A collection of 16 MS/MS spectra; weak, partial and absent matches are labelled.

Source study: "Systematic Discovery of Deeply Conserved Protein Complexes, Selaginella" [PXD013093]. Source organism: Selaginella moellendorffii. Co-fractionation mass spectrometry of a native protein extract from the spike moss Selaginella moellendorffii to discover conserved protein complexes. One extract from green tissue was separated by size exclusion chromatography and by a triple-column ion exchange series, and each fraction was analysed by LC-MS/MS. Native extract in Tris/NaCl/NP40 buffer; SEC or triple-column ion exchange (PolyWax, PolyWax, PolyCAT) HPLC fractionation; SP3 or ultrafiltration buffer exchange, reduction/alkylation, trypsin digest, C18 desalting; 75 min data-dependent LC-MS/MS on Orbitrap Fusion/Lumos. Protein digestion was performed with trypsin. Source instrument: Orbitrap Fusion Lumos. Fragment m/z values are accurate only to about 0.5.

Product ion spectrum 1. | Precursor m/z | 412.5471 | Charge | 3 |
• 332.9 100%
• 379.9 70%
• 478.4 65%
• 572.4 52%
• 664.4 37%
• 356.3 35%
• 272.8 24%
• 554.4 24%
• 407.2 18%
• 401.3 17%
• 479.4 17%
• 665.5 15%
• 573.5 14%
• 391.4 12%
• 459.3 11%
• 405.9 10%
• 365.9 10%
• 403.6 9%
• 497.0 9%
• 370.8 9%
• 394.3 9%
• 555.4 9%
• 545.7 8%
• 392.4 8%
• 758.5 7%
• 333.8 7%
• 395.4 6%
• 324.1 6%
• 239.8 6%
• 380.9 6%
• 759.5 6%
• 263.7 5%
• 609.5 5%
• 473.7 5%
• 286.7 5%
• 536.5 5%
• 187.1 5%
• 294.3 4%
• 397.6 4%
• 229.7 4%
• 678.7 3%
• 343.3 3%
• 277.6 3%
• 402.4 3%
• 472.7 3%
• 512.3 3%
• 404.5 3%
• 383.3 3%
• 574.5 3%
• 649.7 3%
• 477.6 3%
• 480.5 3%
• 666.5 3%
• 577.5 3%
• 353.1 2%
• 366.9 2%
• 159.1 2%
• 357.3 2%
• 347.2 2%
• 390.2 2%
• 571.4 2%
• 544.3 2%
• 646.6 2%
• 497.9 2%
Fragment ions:
mz,ion
294.3,y2
407.2,y3
478.4,y4
664.4,y5
332.9,y5++
459.3,b4
572.4,b5
286.7,b5++
758.5,b6
379.9,b6++
554.4,b5-H2O
370.8,b6-H2O++
159.1,imm(W)
479.4,y4 M+1
555.4,b5-H2O M+1
573.5,b5 M+1
665.5,y5 M+1
Call: SHFSIWALM(ox)K
ID confidence: 98%
Close rivals: -
Mods: oxidation on M9
Theoretical neutral mass: 1234.6169 Da
Share of listed intensity explained: 62%
Bonds covered: 5 of 9

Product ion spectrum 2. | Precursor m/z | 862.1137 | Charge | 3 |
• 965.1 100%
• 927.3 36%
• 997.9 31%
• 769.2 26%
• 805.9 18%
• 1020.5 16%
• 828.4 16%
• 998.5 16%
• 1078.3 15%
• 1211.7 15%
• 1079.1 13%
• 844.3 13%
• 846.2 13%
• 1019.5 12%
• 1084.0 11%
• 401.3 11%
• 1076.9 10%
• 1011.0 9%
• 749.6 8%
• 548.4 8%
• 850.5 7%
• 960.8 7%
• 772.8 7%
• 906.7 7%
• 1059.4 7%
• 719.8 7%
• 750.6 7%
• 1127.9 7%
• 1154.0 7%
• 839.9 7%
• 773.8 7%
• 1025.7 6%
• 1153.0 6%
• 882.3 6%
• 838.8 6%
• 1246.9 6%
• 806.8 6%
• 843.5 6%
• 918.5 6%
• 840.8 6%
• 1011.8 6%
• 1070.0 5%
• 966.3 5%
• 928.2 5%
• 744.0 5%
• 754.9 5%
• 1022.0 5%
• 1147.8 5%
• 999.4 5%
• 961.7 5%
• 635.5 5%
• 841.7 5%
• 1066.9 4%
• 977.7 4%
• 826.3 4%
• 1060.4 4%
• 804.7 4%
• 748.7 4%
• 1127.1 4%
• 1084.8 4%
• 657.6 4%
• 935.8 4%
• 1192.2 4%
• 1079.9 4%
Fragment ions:
mz,ion
401.3,y3
548.4,y4
635.5,y5
749.6,y6
1025.7,y8
719.8,y12++
804.7,y14++
1020.5,y19++
906.7,b9
977.7,b10
1076.9,b11
1147.8,b12
1246.9,b13
1019.5,b20++
1084.0,b21-H2O++
Call: LADFVGFGVAVAVGQQYLNSFPER
ID confidence: 99%
Close rivals: -
Mods: none
Theoretical neutral mass: 2583.3122 Da
Share of listed intensity explained: 19%
Bonds covered: 11 of 23

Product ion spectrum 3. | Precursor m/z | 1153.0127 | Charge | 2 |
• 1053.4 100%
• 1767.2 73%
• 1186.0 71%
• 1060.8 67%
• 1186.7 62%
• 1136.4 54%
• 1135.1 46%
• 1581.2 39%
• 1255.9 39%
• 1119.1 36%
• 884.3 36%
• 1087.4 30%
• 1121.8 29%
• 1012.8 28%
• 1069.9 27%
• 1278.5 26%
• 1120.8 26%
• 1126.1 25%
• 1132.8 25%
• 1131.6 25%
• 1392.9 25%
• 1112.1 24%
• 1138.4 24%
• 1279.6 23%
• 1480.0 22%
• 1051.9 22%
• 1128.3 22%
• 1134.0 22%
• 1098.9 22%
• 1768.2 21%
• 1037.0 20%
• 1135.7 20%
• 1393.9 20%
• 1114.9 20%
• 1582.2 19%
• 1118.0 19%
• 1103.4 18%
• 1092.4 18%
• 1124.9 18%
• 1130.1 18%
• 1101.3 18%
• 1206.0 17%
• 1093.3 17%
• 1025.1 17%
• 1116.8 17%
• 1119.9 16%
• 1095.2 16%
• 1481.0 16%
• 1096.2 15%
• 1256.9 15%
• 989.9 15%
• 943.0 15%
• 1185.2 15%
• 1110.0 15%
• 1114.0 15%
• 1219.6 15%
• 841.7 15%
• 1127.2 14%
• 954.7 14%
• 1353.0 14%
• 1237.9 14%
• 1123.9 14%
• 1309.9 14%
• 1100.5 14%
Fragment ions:
mz,ion
841.7,y6
954.7,y7
1069.9,y8
1255.9,y9
1392.9,y10
1480.0,y11
1060.8,y17++
1256.9,y9 M+1
1393.9,y10 M+1
1481.0,y11 M+1
Call: NAPEADDLSHWDLTYWSER
ID confidence: 90%
Close rivals: -
Mods: none
Theoretical neutral mass: 2304.0083 Da
Share of listed intensity explained: 16%
Bonds covered: 7 of 18

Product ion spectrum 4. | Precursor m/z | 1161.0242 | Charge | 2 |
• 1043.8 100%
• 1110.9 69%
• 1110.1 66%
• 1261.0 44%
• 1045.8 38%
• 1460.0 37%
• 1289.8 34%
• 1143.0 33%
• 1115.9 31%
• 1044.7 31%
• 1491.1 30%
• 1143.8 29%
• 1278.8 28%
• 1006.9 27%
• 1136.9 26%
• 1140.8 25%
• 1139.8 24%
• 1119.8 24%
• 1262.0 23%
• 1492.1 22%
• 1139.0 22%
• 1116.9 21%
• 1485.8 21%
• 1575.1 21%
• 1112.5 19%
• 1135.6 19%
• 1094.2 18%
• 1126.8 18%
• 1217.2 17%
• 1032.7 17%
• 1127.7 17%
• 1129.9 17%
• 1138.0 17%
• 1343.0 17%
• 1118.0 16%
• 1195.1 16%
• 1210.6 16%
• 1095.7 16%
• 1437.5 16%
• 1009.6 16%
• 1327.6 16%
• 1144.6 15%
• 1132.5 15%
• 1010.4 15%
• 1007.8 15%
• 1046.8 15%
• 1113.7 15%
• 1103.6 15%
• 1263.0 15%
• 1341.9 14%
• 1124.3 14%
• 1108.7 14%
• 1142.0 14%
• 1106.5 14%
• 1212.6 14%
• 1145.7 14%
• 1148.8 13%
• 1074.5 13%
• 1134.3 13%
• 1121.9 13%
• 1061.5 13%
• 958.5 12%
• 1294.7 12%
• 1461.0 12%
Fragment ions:
mz,ion
1043.8,y9
1289.8,y11
1460.0,y13
1095.7,y20++
1032.7,b10
1278.8,b12
1140.8,y10-H2O
1044.7,y9 M+1
1461.0,y13 M+1
Call: MSNVSDLDGLMDPAAYEEHVK
ID confidence: 90%
Close rivals: -
Mods: none
Theoretical neutral mass: 2320.0351 Da
Share of listed intensity explained: 21%
Bonds covered: 4 of 20

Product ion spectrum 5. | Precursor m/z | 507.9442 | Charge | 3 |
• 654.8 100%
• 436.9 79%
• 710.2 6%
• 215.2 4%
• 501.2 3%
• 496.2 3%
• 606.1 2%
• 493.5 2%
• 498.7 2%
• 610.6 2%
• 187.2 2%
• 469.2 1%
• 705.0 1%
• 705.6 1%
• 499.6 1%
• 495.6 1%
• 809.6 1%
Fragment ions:
mz,ion
501.2,y5
606.1,y12++
654.8,y13++
436.9,y13+++
215.2,b2
Call: ITPPGVHAFTPAASR
ID confidence: 90%
Close rivals: -
Mods: none
Theoretical neutral mass: 1520.8100 Da
Share of listed intensity explained: 88%
Bonds covered: 3 of 14

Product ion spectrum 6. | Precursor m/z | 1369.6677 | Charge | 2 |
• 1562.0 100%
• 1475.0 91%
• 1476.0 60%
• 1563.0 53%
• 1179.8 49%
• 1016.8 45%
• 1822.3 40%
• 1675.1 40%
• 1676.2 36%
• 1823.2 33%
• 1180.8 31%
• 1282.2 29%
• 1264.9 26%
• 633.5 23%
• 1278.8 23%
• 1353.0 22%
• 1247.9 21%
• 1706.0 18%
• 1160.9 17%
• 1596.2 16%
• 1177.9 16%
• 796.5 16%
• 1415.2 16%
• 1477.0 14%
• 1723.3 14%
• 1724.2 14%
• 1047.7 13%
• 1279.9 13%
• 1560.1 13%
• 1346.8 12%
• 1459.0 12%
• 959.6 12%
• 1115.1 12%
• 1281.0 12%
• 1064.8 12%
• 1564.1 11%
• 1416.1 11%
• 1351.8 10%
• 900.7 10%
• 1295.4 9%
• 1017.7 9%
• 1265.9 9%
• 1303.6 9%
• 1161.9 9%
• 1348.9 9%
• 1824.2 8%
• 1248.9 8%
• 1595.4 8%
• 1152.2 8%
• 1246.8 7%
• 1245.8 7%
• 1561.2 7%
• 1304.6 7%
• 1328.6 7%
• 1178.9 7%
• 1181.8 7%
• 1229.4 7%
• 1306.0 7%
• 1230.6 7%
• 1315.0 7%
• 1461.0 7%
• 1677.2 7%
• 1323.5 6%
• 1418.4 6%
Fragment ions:
mz,ion
633.5,y5
796.5,y6
959.6,y7
1016.8,y8
1179.8,y9
1278.8,y10
1475.0,y12
1562.0,y13
1675.1,y14
1822.3,y15
1064.8,b9
1177.9,b10
1264.9,b11
1461.0,b13
1560.1,b14
1723.3,b15
900.7,b8-NH3
1047.7,b9-NH3
1160.9,b10-NH3
1246.8,b11-H2O
1247.9,b11-NH3
1706.0,b15-NH3
1017.7,y8 M+1
1161.9,b10-NH3 M+1
1178.9,b10 M+1
1180.8,y9 M+1
1248.9,b11-NH3 M+1
1265.9,b11 M+1
1279.9,y10 M+1
1476.0,y12 M+1
1561.2,b14 M+1
1563.0,y13 M+1
1676.2,y14 M+1
1724.2,b15 M+1
1823.2,y15 M+1
Call: ALDFNLGWFLSPVVYGYYPETMR
ID confidence: 90%
Close rivals: -
Mods: none
Theoretical neutral mass: 2737.3250 Da
Share of listed intensity explained: 75%
Bonds covered: 10 of 22
Protein match: beta-glucosidase (SELMODRAFT_151109, D8RYS2)
Species: Selaginella moellendorffii

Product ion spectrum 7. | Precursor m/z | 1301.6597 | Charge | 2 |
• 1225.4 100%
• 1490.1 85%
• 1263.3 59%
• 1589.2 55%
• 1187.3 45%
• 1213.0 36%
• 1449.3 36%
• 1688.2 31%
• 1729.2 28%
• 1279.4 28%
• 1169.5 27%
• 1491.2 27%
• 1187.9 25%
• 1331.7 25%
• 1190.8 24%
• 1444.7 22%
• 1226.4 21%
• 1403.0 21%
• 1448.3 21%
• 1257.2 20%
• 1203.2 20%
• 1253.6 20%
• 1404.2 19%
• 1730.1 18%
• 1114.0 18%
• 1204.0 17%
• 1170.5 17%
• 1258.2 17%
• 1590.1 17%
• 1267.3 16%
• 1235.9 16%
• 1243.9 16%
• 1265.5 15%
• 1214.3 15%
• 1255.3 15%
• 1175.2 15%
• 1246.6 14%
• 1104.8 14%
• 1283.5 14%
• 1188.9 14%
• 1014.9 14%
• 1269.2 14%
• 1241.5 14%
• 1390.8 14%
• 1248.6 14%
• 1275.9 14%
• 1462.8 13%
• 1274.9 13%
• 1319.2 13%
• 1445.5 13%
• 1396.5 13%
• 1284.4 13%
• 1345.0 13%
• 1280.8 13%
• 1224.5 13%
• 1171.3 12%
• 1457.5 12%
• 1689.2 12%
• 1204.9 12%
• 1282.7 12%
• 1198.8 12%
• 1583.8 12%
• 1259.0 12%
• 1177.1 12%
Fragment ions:
mz,ion
1104.8,y10
1403.0,y13
1490.1,y14
1589.2,y15
1688.2,y16
1014.9,b11
1114.0,b12
1491.2,y14 M+1
1590.1,y15 M+1
1689.2,y16 M+1
Call: TAADLGSEAVVVSAQVESELAELDAK
ID confidence: 90%
Close rivals: -
Mods: none
Theoretical neutral mass: 2601.3021 Da
Share of listed intensity explained: 21%
Bonds covered: 5 of 25

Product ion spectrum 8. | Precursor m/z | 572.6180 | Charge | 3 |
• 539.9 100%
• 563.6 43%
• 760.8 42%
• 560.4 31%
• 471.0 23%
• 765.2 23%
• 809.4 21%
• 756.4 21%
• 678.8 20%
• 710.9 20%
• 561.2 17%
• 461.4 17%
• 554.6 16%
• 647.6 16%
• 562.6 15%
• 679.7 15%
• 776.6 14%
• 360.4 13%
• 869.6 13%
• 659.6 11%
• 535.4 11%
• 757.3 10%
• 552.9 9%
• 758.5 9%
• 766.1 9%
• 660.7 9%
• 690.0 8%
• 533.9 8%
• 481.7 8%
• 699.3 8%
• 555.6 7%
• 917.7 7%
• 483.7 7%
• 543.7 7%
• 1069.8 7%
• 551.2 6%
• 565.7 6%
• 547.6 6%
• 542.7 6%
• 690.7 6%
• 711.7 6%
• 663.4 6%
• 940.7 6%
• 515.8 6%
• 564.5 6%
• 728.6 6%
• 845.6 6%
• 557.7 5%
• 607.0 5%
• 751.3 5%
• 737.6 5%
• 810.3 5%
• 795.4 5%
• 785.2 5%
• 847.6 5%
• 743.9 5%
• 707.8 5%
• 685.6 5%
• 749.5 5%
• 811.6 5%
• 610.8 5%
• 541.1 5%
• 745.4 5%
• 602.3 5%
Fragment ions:
mz,ion
360.4,y3
461.4,y4
647.6,y5
776.6,y6
847.6,y7
685.6,b7
756.4,b8
869.6,b9
940.7,b10
471.0,b10++
1069.8,b11
535.4,b11++
678.8,b13++
757.3,b8 M+1
Call: DGAEIQAALAEWTGQR
ID confidence: 90%
Close rivals: -
Mods: none
Theoretical neutral mass: 1714.8275 Da
Share of listed intensity explained: 23%
Bonds covered: 7 of 15
Protein match: CPYC type glutaredoxin (GRXc2-1_1, D8QQY2)
Species: Selaginella moellendorffii

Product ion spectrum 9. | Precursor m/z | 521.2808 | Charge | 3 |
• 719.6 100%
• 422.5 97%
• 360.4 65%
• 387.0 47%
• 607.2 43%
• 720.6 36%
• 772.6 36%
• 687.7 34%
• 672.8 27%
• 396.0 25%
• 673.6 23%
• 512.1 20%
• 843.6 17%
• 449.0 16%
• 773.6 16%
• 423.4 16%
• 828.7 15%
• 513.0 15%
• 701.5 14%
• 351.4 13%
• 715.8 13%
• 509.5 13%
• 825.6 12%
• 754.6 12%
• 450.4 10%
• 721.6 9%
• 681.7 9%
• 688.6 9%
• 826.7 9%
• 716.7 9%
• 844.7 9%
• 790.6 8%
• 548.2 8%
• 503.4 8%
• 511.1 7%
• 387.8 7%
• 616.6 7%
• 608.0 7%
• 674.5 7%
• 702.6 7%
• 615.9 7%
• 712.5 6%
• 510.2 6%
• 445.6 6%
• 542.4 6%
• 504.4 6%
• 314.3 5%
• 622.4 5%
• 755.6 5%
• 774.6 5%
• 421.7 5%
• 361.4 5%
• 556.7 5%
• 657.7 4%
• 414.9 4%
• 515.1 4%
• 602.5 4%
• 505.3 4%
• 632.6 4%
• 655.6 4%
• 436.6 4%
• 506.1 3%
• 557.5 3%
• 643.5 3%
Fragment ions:
mz,ion
450.4,y3
719.6,y6
360.4,y6++
790.6,y7
396.0,y7++
445.6,y8++
511.1,y9++
681.7,y12++
542.4,b5
772.6,b7
387.0,b7++
843.6,b8
422.5,b8++
503.4,y4-H2O
701.5,y6-H2O
754.6,b7-H2O
825.6,b8-H2O
548.2,b11-H2O++
720.6,y6 M+1
755.6,b7-H2O M+1
773.6,b7 M+1
844.7,b8 M+1
Call: ISMPIMVAPTAFQR
ID confidence: 99%
Close rivals: -
Mods: none
Theoretical neutral mass: 1560.8156 Da
Share of listed intensity explained: 57%
Bonds covered: 6 of 13
Protein match: (S)-2-hydroxy-acid oxidase (SELMODRAFT_266585, D8QNN2)
Species: Selaginella moellendorffii

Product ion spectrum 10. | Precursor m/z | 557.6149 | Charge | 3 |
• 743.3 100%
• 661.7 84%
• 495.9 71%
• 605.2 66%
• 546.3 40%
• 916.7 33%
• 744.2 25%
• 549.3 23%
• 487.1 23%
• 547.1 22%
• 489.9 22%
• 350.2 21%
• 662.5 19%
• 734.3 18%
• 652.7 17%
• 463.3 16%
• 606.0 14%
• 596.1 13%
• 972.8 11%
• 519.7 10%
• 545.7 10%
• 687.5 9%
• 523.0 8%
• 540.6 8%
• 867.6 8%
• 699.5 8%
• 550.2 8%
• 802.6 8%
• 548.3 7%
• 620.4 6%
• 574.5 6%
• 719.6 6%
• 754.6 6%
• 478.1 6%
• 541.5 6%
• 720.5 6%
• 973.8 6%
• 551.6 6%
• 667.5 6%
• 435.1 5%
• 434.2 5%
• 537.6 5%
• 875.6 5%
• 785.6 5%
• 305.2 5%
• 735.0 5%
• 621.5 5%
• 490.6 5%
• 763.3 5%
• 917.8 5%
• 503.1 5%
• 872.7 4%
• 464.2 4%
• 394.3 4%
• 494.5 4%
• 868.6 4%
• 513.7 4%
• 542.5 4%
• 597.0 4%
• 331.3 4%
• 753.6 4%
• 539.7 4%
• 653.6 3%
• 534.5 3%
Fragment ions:
mz,ion
667.5,y6
875.6,y8
972.8,y9
487.1,y9++
605.2,y11++
661.7,y12++
743.3,y13++
495.9,y13+++
519.7,y14+++
350.2,b3
463.3,b4
699.5,b6
867.6,b8
549.3,y5-NH3
546.3,y10-H2O++
596.1,y11-H2O++
652.7,y12-H2O++
464.2,b4 M+1
550.2,y5-NH3 M+1
868.6,b8 M+1
973.8,y9 M+1
Call: DAYLVHPAHTAYANK
ID confidence: 99%
Close rivals: -
Mods: none
Theoretical neutral mass: 1669.8213 Da
Share of listed intensity explained: 61%
Bonds covered: 8 of 14

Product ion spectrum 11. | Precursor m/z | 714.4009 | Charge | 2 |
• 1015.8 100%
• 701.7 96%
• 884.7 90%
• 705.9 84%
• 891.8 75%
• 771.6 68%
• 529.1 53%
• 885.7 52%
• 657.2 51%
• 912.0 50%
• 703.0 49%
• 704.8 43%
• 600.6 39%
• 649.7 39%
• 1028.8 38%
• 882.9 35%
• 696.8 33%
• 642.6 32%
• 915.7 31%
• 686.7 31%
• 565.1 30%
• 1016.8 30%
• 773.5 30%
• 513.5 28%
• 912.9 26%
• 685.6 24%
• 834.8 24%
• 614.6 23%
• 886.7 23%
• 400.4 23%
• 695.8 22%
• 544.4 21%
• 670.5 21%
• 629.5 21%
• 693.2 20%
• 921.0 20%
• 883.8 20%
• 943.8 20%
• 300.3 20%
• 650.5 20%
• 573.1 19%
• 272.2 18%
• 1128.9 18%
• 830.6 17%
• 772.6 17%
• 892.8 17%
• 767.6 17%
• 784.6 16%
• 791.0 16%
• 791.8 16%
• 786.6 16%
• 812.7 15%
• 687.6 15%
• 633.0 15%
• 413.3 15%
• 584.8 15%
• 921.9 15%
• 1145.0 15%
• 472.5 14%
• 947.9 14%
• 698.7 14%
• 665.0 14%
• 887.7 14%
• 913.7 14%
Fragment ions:
mz,ion
400.4,y3
513.5,y4
642.6,y5
771.6,y6
884.7,y7
1015.8,y8
1128.9,y9
565.1,y9++
600.6,y10++
657.2,y11++
300.3,b3
413.3,b4
544.4,b5
786.6,b7
915.7,b8
1028.8,b9
629.5,a6
272.2,y2 or a3
705.9,parent-H2O++
772.6,y6 M+1
885.7,y7 M+1
1016.8,y8 M+1
Call: DLALMLEELKPR
ID confidence: 99%
Close rivals: -
Mods: none
Theoretical neutral mass: 1426.7854 Da
Share of listed intensity explained: 44%
Bonds covered: 9 of 11

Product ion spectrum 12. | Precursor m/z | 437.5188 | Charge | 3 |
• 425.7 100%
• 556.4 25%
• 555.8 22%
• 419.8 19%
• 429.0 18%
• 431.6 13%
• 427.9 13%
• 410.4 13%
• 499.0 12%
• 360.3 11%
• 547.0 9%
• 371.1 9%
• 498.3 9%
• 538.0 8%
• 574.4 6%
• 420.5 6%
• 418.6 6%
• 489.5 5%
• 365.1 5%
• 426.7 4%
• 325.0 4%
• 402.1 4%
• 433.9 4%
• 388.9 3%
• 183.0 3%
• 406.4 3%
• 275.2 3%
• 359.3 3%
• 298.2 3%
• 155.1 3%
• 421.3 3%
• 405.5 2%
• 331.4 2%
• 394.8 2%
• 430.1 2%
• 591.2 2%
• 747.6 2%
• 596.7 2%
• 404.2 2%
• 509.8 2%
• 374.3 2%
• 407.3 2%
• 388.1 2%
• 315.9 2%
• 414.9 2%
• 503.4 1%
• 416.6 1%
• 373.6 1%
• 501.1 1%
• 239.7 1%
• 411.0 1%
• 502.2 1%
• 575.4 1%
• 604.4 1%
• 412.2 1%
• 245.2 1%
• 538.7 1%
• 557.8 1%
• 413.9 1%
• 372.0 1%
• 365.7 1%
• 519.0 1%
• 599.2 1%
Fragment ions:
mz,ion
275.2,y2
360.3,y6++
433.9,y7++
498.3,y8++
555.8,y9++
371.1,y9+++
591.2,y10++
547.0,y9-H2O++
183.0,b2-H2O
431.6,parent-H2O+++
Call: EADEM(ox)AEEDKK
ID confidence: 99%
Close rivals: -
Mods: oxidation on M5
Theoretical neutral mass: 1309.5344 Da
Share of listed intensity explained: 22%
Bonds covered: 6 of 10

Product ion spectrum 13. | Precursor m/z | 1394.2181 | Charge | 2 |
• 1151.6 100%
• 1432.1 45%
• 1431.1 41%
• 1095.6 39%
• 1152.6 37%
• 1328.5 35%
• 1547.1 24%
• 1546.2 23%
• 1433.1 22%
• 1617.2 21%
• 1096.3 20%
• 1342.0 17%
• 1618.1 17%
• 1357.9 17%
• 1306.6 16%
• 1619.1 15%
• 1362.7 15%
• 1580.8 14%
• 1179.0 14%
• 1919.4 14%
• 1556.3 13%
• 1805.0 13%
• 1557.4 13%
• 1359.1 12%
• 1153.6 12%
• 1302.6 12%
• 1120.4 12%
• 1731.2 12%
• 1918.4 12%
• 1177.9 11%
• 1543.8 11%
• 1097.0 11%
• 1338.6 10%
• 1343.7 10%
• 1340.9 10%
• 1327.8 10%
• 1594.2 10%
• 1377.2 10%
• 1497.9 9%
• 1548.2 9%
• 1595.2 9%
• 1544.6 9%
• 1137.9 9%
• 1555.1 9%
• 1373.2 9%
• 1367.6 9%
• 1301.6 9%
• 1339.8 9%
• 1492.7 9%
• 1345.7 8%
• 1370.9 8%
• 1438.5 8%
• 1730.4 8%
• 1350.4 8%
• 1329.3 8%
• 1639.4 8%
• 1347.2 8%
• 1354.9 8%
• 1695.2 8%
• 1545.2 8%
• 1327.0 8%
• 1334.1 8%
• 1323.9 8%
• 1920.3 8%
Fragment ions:
mz,ion
1177.9,y10
1334.1,y12
1431.1,y13
1546.2,y14
1617.2,y15
1730.4,y16
1918.4,y18
1357.9,b13
1340.9,b13-NH3
1359.1,b13 M+1
1432.1,y13 M+1
1547.1,y14 M+1
1618.1,y15 M+1
1919.4,y18 M+1
Call: QLDDLGDISTLADPGVVAQLIEFTEK
ID confidence: 90%
Close rivals: -
Mods: none
Theoretical neutral mass: 2786.4226 Da
Share of listed intensity explained: 27%
Bonds covered: 7 of 25
Protein match: Acetyl-coenzyme A synthetase (SELMODRAFT_178197, D8SA41)
Species: Selaginella moellendorffii

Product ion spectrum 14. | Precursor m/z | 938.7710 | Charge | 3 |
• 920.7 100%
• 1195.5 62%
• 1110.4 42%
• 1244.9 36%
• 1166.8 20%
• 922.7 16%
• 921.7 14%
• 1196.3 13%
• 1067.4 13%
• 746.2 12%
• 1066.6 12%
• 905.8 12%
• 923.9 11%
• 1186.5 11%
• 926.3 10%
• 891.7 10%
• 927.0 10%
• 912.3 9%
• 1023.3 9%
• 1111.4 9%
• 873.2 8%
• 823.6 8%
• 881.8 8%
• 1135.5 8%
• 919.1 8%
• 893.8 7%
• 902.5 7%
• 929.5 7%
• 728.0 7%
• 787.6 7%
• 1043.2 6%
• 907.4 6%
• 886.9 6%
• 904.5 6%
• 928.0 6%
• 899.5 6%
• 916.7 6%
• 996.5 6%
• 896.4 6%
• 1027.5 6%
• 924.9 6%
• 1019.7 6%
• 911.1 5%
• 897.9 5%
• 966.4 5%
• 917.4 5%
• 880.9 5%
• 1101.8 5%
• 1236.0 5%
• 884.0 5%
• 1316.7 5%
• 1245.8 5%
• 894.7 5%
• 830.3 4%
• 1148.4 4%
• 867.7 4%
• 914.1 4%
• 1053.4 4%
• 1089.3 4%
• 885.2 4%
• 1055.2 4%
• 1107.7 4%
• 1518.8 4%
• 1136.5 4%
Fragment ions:
mz,ion
873.2,y16++
922.7,y17++
1023.3,y19++
1066.6,y20++
1110.4,y21++
1166.8,y22++
1195.5,y23++
1244.9,y24++
1067.4,b22-H2O++ or b22-NH3++
Call: GVAVVGISSNSVATHPEDGPEM(ox)MAEDAK
ID confidence: 50%
Close rivals: GVAVVGISSNSVATHPEDGPEMM(ox)AEDAK, probability 40%
Protein match: glutaredoxin-dependent peroxiredoxin (SELMODRAFT_86039, D8R5M4)
Species: Selaginella moellendorffii

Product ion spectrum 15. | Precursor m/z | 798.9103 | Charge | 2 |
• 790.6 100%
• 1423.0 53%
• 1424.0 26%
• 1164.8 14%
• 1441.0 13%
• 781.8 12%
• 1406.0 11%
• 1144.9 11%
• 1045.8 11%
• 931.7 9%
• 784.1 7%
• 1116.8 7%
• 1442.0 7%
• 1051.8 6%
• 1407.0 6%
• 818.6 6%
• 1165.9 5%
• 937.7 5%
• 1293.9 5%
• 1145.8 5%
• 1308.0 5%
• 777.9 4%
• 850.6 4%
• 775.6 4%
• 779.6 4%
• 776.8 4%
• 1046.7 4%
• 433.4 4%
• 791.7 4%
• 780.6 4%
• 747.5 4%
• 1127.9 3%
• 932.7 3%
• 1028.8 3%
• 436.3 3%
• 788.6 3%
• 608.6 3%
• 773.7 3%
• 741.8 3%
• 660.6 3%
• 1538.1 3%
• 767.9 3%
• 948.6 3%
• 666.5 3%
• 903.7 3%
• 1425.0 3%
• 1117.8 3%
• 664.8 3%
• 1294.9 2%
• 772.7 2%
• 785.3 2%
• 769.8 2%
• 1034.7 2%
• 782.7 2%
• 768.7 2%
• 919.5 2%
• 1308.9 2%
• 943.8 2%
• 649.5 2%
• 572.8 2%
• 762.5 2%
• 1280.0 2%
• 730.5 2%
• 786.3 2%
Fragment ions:
mz,ion
666.5,y5
779.6,y6
850.6,y7
937.7,y8
1051.8,y9
1164.8,y10
1293.9,y11
1441.0,y12
433.4,b3
660.6,b5
747.5,b6
818.6,b7
931.7,b8
1045.8,b9
1144.9,b10
1308.0,b11
1423.0,b12
649.5,y5-NH3
1034.7,y9-NH3
730.5,b6-NH3
1028.8,b9-NH3
1406.0,b12-NH3
903.7,a8
1116.8,a10
932.7,b8 M+1
1046.7,b9 M+1
1145.8,b10 M+1
1165.9,y10 M+1
1294.9,y11 M+1
1308.9,b11 M+1
1407.0,b12-NH3 M+1
1424.0,b12 M+1
1442.0,y12 M+1
Call: RFELNSALNVYDR
ID confidence: 99%
Close rivals: -
Mods: none
Theoretical neutral mass: 1595.8056 Da
Share of listed intensity explained: 56%
Bonds covered: 12 of 12

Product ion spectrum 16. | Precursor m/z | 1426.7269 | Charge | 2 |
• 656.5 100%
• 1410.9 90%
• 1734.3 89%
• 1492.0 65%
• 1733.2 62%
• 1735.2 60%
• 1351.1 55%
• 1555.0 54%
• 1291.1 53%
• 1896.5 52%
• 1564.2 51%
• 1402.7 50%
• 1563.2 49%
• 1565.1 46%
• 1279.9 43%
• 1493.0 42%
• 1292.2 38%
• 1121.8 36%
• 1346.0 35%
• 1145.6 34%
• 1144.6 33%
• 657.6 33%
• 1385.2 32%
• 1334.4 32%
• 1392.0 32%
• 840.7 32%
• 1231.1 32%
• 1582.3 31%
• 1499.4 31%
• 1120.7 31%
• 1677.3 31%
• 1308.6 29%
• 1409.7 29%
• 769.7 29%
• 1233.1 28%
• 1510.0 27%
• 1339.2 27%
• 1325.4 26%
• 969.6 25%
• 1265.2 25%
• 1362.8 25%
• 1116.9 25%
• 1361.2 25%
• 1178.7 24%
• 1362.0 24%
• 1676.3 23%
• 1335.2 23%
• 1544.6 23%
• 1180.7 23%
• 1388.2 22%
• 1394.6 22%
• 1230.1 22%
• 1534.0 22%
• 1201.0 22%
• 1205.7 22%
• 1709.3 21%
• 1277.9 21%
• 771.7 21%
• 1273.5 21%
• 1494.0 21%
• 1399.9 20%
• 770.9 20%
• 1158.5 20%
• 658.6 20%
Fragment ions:
mz,ion
656.5,y6
769.7,y7
840.7,y8
969.6,y9
1116.9,y10
1230.1,y11
1492.0,y13
1563.2,y14
1676.3,y15
1733.2,y16
771.7,b7
1120.7,b10
1291.1,b12
657.6,y6 M+1
1292.2,b12 M+1
1493.0,y13 M+1
1564.2,y14 M+1
Call: DAPIFQVADYGLAM(ox)DLFEALPELVAK
ID confidence: 90%
Close rivals: -
Mods: oxidation on M14
Theoretical neutral mass: 2851.4354 Da
Share of listed intensity explained: 31%
Bonds covered: 11 of 25